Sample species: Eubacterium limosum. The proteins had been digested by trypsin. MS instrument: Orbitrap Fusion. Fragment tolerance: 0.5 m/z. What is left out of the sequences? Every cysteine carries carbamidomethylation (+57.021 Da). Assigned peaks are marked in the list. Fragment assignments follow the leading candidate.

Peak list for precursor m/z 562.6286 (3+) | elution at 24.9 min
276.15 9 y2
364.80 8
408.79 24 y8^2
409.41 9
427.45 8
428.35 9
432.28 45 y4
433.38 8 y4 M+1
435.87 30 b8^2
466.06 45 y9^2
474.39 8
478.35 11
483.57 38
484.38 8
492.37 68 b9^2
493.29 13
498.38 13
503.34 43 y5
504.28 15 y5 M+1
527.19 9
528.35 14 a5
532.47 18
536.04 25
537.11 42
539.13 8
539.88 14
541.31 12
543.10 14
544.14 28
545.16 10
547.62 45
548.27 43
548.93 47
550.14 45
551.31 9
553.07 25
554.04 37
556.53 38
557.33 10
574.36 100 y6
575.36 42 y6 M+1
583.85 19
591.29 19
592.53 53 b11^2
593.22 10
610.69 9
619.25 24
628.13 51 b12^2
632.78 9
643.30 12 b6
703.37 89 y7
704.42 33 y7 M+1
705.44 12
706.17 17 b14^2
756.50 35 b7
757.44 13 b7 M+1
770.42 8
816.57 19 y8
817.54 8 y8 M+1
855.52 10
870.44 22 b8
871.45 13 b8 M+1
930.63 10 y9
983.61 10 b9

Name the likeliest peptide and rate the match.
KPNTDSLNLEAAGVEK [high, 99%]